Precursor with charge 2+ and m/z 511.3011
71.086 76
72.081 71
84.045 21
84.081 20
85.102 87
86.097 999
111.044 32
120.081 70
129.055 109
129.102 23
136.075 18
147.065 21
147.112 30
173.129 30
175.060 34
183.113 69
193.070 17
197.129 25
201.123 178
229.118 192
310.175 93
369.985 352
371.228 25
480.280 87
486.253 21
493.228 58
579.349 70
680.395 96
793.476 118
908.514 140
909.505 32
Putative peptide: IDLTVGIYK [0.99]
PTMs: none | Elemental formula: C48H80N10O14 | Theoretical neutral mass: 1020.5855 Da | Precursor mass error: +2.1 ppm | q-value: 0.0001 | Protein match: Aspartate aminotransferase, mitochondrial (AAT1, Q01802) | Neutral mass: 1020.588 Da | Stretches of unproven order: G6-I7
Fragment annotation: imm V 72.081, imm K-NH3 84.081, imm L/I 86.097, y1-H2O 129.102, imm Y 136.075, y1 147.112, a2 201.123, b2 229.118, y2 310.175, int(LTVG) 371.228, y4 480.280, y5 579.349, y6 680.395, y7 793.476, y8 908.514

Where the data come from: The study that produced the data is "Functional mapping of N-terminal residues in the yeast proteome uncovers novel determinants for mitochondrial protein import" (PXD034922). The sample material stems from Saccharomyces cerevisiae. The proteins underwent trypsin digestion. The mass spectrometer used was Q Exactive, with HCD as the fragmentation method.